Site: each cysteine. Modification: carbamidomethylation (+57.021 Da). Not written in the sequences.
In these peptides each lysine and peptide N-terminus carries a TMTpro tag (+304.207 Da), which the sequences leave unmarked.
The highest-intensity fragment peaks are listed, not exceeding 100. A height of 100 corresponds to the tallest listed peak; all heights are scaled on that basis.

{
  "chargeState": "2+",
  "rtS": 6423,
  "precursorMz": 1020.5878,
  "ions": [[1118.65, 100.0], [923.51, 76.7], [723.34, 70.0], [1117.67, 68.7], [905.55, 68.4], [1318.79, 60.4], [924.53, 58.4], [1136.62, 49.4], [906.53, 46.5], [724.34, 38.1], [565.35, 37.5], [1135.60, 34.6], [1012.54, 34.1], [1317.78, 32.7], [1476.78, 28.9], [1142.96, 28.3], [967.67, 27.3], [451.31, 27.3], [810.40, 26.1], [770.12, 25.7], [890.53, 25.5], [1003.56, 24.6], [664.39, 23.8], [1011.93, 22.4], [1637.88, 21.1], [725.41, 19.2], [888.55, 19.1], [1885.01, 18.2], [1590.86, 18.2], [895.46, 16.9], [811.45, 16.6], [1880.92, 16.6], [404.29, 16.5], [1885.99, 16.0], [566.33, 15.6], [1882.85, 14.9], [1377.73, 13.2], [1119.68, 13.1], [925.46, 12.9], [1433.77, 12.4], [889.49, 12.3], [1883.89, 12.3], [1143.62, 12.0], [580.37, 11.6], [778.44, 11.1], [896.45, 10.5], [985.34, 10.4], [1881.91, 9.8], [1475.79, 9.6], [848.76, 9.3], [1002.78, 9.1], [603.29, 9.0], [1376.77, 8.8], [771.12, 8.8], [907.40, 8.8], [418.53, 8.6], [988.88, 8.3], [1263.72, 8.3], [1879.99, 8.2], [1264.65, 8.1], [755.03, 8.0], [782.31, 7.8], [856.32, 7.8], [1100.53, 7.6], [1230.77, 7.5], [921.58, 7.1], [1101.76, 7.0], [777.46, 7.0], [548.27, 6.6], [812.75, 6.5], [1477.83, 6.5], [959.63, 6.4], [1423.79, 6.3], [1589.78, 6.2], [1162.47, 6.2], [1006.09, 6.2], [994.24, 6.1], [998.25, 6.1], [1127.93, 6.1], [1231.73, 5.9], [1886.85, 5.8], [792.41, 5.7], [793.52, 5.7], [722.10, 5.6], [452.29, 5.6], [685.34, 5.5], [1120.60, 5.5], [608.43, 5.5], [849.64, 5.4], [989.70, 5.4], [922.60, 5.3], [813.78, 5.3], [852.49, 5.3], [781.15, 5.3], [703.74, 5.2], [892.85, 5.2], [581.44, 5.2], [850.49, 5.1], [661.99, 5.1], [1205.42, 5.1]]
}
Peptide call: VGFDSLPDQLVNK (confidence 0.99)
Modifications: only the fixed ones
Calculated monoisotopic mass: 2039.1548 Da
Explained intensity: 47%
Bond coverage: 10 of 12
Measured neutral mass: 2039.161 Da
Marked peaks:
404.29  b1
451.31  y1
452.29  y1 13C
548.27  y2-NH3
565.35  y2
566.33  y2 13C
580.37  a3
608.43  b3
664.39  y3
723.34  b4
724.34  b4 13C
777.46  y4
792.41  b5-H2O
810.40  b5
811.45  b5 13C
888.55  y5-NH3
889.49  y5-NH3 13C
895.46  a6
905.55  y5
906.53  y5 13C
923.51  b6
1003.56  y6-NH3
1012.54  p-NH3^2
1100.53  y7-NH3
1117.67  y7
1135.60  b8
1230.77  y8
1231.73  y8 13C
1263.72  b9
1264.65  b9 13C
1317.78  y9
1376.77  b10
1475.79  b11
1589.78  b12

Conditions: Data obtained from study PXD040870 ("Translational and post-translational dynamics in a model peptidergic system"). Source species: Rattus norvegicus. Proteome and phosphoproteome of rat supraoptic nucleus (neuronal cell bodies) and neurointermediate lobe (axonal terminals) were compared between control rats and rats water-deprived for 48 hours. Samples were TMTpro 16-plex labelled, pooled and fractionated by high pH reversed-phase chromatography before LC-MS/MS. Experimental condition: strain: Sprague Dawley; material: supraoptic nucleus (neuronal cell bodies); group: treatments mixed within TMT plex: control and 48 h water deprivation; fraction: 12. The protease here was trypsin. Precursors were fragmented using CID; instrument: Orbitrap Fusion Lumos. Fragments were measured at unit resolution, so match them within 0.5 m/z.